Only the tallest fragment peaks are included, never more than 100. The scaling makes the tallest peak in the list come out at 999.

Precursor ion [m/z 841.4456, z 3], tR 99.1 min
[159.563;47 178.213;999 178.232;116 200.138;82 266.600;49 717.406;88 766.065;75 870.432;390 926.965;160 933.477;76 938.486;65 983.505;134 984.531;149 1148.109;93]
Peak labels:
ion	m/z
y6	717.406
y8	933.477
y15++	870.432
y16++	926.965
y17++	983.505
y19++	1148.109
a2	200.138
Ranked matches:
1. NLSK(gg)ILPALC(cam)HDITDWVVGTR, 0.90
Modified residues: a diglycine remnant of ubiquitin on K4 and carbamidomethylation on C10 | Elemental formula: C111H180N32O33S | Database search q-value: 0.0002 | Taxon: Homo sapiens | Observed mass: 2521.315 Da | Residues whose order the peaks leave open: N1-L2, S3-K4, P7-I13, T14-D15, W16-R21

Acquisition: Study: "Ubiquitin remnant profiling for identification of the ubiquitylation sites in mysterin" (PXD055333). Organism(s): Homo sapiens. Sample conditions: strain: HEK293T; material: cells; genotype: mysterin RING finger mutant (H4014N) overexpression; extract: K-ε-GG ubiquitin remnant peptide enrichment. The enzyme used for digestion was trypsin. Recorded with HCD fragmentation (instrument: Orbitrap Fusion Lumos).